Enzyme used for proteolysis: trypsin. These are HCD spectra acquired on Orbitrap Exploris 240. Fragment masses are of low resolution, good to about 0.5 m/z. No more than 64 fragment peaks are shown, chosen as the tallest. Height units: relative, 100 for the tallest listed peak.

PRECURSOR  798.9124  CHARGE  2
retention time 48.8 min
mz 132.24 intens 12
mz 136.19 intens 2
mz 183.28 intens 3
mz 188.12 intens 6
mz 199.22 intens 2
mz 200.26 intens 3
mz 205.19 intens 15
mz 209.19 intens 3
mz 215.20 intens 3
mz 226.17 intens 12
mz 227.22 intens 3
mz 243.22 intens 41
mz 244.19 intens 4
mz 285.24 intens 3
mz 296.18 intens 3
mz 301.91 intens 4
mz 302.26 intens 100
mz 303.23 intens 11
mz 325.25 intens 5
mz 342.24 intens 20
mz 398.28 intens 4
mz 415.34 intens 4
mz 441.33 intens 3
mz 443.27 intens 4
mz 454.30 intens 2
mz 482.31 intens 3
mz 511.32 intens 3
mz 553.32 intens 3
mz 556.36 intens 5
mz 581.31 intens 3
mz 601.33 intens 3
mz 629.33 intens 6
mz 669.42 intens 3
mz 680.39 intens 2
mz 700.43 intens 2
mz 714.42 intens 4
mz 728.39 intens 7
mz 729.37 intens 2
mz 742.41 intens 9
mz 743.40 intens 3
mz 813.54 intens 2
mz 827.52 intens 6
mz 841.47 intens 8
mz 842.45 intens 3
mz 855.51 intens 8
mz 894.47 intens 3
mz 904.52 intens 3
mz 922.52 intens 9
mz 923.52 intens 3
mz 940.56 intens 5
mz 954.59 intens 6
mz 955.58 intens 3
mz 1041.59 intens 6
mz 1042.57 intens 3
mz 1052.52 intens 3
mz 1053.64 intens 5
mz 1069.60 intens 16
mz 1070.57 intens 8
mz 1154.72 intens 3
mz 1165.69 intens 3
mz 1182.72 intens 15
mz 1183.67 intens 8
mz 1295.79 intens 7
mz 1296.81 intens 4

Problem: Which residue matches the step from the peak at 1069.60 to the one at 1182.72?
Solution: Delta = 113.12; match: leucine or isoleucine (L/I) (residue mass 113.08).

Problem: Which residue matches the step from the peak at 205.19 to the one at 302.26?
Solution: The spacing of 97.07 matches proline (P), whose residue mass is 97.05.

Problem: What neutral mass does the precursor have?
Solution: Result 1595.810 Da; calc: (m/z − 1.00728) × 2.

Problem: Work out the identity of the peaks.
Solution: {"205.19": "y1", "302.26": "y2", "415.34": "y3", "243.22": "b2", "342.24": "b3", "441.33": "b4", "922.52": "b9", "1069.60": "b10", "1182.72": "b11", "1295.79": "b12", "188.12": "y1-NH3", "285.24": "y2-NH3", "226.17": "b2-NH3", "325.25": "b3-NH3", "904.52": "b9-H2O", "1052.52": "b10-NH3", "1165.69": "b11-NH3", "215.20": "a2", "1041.59": "a10", "1154.72": "a11", "923.52": "b9 isotope", "1070.57": "b10 isotope", "1183.67": "b11 isotope", "1296.81": "b12 isotope"}

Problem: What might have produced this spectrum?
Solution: NQVVGEGTHFIIPW - confident